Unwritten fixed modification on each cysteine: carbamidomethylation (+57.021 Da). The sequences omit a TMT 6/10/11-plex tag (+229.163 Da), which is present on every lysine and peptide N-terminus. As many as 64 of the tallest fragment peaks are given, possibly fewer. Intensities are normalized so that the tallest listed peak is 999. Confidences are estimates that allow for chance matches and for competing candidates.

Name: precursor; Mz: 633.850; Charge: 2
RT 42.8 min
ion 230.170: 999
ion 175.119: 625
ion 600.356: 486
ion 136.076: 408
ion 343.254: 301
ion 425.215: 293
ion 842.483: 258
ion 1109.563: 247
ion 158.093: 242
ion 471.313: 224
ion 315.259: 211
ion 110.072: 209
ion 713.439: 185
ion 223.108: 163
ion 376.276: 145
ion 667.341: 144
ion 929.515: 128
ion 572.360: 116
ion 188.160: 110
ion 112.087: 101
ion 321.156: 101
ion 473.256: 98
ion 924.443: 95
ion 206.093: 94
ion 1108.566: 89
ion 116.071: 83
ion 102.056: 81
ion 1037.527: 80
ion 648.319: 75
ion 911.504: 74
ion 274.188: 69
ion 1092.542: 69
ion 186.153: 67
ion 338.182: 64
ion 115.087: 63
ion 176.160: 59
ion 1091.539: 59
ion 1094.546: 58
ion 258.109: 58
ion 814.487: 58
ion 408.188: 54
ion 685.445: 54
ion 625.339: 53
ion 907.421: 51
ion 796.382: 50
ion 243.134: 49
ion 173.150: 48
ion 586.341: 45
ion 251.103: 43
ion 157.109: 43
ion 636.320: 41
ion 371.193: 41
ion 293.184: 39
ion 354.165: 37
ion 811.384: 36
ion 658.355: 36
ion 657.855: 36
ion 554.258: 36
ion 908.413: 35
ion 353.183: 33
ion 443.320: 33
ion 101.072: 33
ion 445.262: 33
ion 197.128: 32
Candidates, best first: {"LQELESYR": "99%"}
Mods: only the fixed ones
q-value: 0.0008
Protein: Dehydrogenase/reductase SDR family member 6 (Bdh2, Q8JZV9)
Protein positions: 43-50
Organism: Mus musculus
Order not shown by the fragments: none
What each peak is:
mz,ion
101.072,Q immonium
102.056,E immonium
112.087,R-NH3 immonium
136.076,Y immonium
157.109,y1-H2O+
158.093,y1-NH3+
175.119,y1+
223.108,int(SY-CO)
230.170,tag ion
243.134,int(EL)
251.103,int(SY)
258.109,int(QE)
315.259,a1+
321.156,y2-NH3+
338.182,y2+
343.254,b1+
353.183,int(QEL-H2O)
371.193,int(QEL)
408.188,y3-NH3+
425.215,y3+
443.320,a2+
471.313,b2+
554.258,y4+
572.360,a3+
600.356,b3+
625.339,precursor-NH3++
667.341,y5+
685.445,a4+
713.439,b4+
796.382,y6+
814.487,a5+
842.483,b5+
907.421,y7-NH3+
911.504,b6-H2O+
924.443,y7+
929.515,b6+

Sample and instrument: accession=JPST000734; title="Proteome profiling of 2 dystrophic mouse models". This sample is of Mus musculus origin. The protease used was trypsin. The instrument in this experiment was Q Exactive; ions were fragmented by HCD.